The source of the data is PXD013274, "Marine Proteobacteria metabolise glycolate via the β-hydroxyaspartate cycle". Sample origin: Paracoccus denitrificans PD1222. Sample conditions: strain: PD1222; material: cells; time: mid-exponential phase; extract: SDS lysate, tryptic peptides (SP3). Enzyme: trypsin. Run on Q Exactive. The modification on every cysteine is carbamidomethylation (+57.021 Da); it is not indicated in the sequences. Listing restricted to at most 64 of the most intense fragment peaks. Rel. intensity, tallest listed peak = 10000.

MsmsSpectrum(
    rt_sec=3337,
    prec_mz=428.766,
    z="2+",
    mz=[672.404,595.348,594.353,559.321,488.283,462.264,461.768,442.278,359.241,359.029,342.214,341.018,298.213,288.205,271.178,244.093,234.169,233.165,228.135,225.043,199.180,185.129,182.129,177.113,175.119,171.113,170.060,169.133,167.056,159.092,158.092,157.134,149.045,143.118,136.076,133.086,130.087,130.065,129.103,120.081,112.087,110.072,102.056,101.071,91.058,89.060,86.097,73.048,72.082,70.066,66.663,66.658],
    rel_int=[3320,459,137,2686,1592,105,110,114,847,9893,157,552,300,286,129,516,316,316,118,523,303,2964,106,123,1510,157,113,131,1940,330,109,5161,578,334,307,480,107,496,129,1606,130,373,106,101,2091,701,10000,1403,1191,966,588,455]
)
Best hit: ALLAEALR - near certain, 99%
PTMs: none | Elemental formula: C38H69N11O11 | Theoretical neutral mass: 855.5178 Da | Bond coverage: 6 of 7 | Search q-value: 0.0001 | Protein's organism: Paracoccus denitrificans | Order not shown by the fragments: A1-L2
Fragment assignments:
| m/z | ion |
|---|---|
| 175.12 | y1 |
| 288.21 | y2 |
| 359.24 | y3 |
| 488.28 | y4 |
| 559.32 | y5 |
| 672.40 | y6 |
| 185.13 | b2 |
| 298.21 | b3 |
| 158.09 | y1-NH3 |
| 271.18 | y2-NH3 |
| 342.21 | y3-NH3 |
| 157.13 | a2 |
| 86.10 | immonium L/I |
| 102.06 | immonium E |
| 112.09 | immonium R-NH3 |